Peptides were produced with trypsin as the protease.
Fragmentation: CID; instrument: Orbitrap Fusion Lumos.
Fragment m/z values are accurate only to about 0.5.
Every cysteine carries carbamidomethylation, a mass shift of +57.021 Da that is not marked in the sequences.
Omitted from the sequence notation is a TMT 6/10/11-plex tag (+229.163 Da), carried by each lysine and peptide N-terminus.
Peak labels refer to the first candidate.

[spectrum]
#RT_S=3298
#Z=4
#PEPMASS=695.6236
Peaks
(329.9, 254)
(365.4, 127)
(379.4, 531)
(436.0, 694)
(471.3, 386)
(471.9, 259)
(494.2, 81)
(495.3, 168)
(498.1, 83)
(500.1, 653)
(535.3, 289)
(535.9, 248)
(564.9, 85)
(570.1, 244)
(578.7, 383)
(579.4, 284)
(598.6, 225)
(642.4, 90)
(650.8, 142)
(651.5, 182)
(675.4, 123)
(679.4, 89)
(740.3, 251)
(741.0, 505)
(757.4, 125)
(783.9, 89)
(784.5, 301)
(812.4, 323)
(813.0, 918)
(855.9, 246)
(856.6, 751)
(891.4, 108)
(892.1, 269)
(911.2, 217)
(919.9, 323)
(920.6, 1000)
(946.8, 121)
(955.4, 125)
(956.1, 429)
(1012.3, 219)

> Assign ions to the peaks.
436.0 [b5(2+)], 500.1 [b7(2+)], 379.4 [b4(2+)], 471.3 [b6(2+)], 578.7 [b9(2+)], 919.9 [y19(2+)], 812.4 [y16(2+)], 784.5 [y7], 535.3 [b8(2+)], 329.9 [b3(2+)], 740.3 [y14(2+) or b4-NH3], 855.9 [y17(2+)], 1012.3 [y21(2+)], 495.3 [b2], 650.8 [b11(2+)], 757.4 [b4], 955.4 [y20(2+)], 675.4 [y21(3+)], 891.4 [y18(2+)], 494.2 [y14(3+)]

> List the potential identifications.
QHYVLAGASGSPGEEVAIRPSTAPR - 99%